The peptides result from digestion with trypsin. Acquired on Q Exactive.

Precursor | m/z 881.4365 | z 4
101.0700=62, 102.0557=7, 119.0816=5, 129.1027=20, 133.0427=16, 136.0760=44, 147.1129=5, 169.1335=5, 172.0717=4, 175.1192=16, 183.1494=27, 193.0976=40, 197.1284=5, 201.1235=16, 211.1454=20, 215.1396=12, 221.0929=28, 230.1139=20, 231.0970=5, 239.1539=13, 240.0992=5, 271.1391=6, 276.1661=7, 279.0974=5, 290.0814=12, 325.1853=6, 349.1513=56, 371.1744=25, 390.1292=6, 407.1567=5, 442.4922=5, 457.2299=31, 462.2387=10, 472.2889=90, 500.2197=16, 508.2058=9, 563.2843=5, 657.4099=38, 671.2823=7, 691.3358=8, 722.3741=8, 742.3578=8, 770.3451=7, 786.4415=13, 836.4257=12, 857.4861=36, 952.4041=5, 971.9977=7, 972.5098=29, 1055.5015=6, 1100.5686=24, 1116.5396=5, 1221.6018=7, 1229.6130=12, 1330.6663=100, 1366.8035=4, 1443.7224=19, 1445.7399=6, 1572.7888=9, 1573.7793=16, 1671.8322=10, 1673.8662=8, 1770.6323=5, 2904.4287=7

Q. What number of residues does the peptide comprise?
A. 31 residues in total.

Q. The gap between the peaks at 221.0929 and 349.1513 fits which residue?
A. The residue matching the gap of 128.0584 is glutamine (Q), residue mass 128.0586.

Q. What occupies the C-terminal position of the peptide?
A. Arginine, i.e. R.

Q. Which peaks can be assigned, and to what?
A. 101.0700 [immonium Q], 102.0557 [immonium E], 133.0427 [immonium C(cam)], 136.0760 [immonium Y], 169.1335 [internal PV-CO], 172.0717 [internal NG], 175.1192 [y1], 183.1494 [internal IP-CO], 193.0976 [a2], 197.1284 [internal PV], 201.1235 [internal VT], 211.1454 [internal IP], 215.1396 [internal IT], 221.0929 [b2], 230.1139 [internal TQ], 231.0970 [internal TE], 271.1391 [internal NGV], 276.1661 [y2], 279.0974 [internal YD], 290.0814 [internal C[Carbamidomethyl]E], 349.1513 [b3], 371.1744 [internal PLC[Carbamidomethyl]], 407.1567 [internal QYD], 462.2387 [b4], 472.2889 [y4], 500.2197 [internal PLC[Carbamidomethyl]E], 508.2058 [internal TQYD], 563.2843 [b5], 657.4099 [y6], 671.2823 [internal PLC[Carbamidomethyl]ENG], 691.3358 [b6], 722.3741 [y13^2], 786.4415 [y7], 836.4257 [y15^2], 857.4861 [y8], 952.4041 [b8-NH3], 972.5098 [y9], 1100.5686 [y10], 1229.6130 [y11], 1330.6663 [y12], 1443.7224 [y13], 1572.7888 [y14], 1573.7793 [y14 iso1], 1671.8322 [y15]

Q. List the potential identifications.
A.
* GYQITQYDIPLC[Carbamidomethyl]ENGVVEITEQDAEGKPVTR: 99%

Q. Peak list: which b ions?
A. b2, b3, b4, b5 and b6.

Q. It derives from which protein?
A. Aspartyl/glutamyl-tRNA(Asn/Gln) amidotransferase subunit B (gatB, A0A0B7GYJ2, Treponema phagedenis), residues 96 to 126.

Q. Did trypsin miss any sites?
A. It has none.

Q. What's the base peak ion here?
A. The ion observed at m/z 1330.6663 is y12. It represents the last 12 residues (TEQDAEGKPVTR), charge 1+.